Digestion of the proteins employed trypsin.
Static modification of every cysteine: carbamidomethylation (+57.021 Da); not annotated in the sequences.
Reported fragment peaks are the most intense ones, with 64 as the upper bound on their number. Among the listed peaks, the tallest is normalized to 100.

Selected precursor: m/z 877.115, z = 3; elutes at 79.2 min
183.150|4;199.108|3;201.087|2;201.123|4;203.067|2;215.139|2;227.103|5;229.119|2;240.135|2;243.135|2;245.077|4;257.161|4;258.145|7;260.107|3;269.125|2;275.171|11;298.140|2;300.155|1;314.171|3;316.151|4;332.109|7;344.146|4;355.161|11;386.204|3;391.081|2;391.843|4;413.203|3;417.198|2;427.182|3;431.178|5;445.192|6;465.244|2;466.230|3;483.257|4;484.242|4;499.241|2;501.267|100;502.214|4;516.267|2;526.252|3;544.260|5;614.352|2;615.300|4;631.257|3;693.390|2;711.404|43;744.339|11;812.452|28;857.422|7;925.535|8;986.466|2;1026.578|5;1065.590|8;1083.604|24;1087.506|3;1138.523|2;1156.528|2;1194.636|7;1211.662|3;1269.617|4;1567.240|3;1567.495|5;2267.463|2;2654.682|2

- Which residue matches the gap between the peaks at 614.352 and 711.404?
  Subtraction gives 97.052, which matches the residue mass of proline (P) (97.053).

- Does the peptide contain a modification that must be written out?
  No, none to report.

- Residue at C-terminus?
  K = lysine.

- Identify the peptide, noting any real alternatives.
  LSDEVAEIETSLMQGTLTPIPEQK
Match confidence: 0.99

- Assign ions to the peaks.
  199.108 = internal TP; 201.087 = internal AE; 201.123 = b2+; 203.067 = internal SD; 215.139 = internal TL; 227.103 = internal PE; 229.119 = internal EV; 243.135 = internal EI; 245.077 = internal DE; 257.161 = y2-H2O+; 258.145 = y2-NH3+; 260.107 = internal MQ; 275.171 = y2+; 298.140 = b3-H2O+; 300.155 = internal EVA; 314.171 = internal AEI; 316.151 = b3+; 332.109 = internal SDE; 344.146 = internal DEV; 355.161 = internal PEQ; 386.204 = y3-H2O+; 417.198 = a4+; 427.182 = b4-H2O+; 431.178 = internal SDEV; 445.192 = b4+; 483.257 = y4-H2O+; 484.242 = y4-NH3+; 501.267 = y4+; 516.267 = a5+; 526.252 = b5-H2O+; 544.260 = b5+; 614.352 = y5+; 615.300 = b6+; 693.390 = y6-H2O+; 711.404 = y6+; 744.339 = b7+; 812.452 = y7+; 857.422 = b8+; 925.535 = y8+; 986.466 = b9+; 1026.578 = y9+; 1065.590 = y10-H2O+; 1083.604 = y10+; 1087.506 = b10+; 1156.528 = b11-H2O+; 1194.636 = y11-NH3+; 1211.662 = y11+; 1269.617 = b12-H2O+

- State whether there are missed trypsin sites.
  The peptide contains none.

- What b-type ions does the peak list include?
  b2, b3, b4, b5, b6, b7, b8, b9 and b10.

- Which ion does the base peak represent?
  mz=501.267; ion=y4+; description=the last 4 residues (PEQK), charge 1+

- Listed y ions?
  y2, y4, y5, y6, y7, y8, y9, y10 and y11.